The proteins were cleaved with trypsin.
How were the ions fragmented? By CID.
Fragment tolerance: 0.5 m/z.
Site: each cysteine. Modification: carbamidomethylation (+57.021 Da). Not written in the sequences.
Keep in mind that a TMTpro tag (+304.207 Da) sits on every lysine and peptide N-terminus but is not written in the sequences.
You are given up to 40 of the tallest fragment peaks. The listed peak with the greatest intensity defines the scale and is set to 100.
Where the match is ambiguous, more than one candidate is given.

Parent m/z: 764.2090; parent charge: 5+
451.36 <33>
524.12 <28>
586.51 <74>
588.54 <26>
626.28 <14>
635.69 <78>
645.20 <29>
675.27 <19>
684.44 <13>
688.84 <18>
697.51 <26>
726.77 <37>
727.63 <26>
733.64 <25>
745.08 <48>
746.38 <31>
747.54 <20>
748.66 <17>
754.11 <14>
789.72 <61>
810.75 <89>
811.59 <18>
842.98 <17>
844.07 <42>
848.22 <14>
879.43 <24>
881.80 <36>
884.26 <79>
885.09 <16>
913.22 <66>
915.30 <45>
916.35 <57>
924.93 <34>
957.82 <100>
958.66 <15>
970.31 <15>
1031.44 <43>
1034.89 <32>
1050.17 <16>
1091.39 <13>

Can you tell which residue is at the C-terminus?
Lysine, written K.

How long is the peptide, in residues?
Peptide length = 23 residues.

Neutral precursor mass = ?
It comes to 3816.009 Da, via (m/z − 1.00728) × 5.

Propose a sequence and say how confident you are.
DRTEEEEISLIHFFGEEYLEYKK - high

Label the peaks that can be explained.
451.36 y(1), 884.26 y(9)²⁺, 957.82 y(10)²⁺, 1031.44 y(11)²⁺, 733.64 y(12)³⁺, 697.51 b(9)²⁺, 754.11 b(10)²⁺, 810.75 b(11)²⁺, 879.43 b(12)²⁺, 586.51 b(12)³⁺, 635.69 b(13)³⁺, 684.44 b(14)³⁺, 746.38 b(16)³⁺, 789.72 b(17)³⁺, 844.07 b(18)³⁺, 881.80 b(19)³⁺, 588.54 y(4)²⁺ or b(7)-H2O²⁺